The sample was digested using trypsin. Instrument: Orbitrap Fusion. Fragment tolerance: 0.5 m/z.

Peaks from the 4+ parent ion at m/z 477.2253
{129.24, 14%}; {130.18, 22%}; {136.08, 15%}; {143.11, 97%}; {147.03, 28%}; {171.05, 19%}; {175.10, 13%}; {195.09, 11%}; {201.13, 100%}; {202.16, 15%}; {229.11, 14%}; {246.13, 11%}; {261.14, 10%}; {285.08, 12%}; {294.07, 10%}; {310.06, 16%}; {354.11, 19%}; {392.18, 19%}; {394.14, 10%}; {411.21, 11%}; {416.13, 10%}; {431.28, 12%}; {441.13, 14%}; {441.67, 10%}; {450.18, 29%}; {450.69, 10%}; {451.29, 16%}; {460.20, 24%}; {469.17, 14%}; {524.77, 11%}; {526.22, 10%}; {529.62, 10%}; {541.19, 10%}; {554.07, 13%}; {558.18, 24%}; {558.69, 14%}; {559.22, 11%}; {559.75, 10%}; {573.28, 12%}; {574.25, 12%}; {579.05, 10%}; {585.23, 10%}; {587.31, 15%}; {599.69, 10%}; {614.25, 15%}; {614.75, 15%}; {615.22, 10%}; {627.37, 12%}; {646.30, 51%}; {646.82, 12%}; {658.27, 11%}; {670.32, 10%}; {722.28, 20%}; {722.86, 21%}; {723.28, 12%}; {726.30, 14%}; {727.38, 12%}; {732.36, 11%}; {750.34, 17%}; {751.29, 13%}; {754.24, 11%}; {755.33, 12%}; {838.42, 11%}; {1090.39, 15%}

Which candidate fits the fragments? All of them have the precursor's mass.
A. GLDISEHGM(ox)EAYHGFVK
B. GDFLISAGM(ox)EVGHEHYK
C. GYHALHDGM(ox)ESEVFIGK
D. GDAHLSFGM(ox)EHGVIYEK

A fits best.

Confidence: firm
Peak identities: {"147.03": "y1+", "246.13": "y2+", "450.18": "y4+", "587.31": "y5+", "750.34": "y6+", "411.21": "y7++", "646.30": "y11++", "754.24": "y13++", "171.05": "b2+", "229.11": "y2-NH3+", "732.36": "y6-H2O+", "143.11": "a2+", "136.08": "immonium Y"}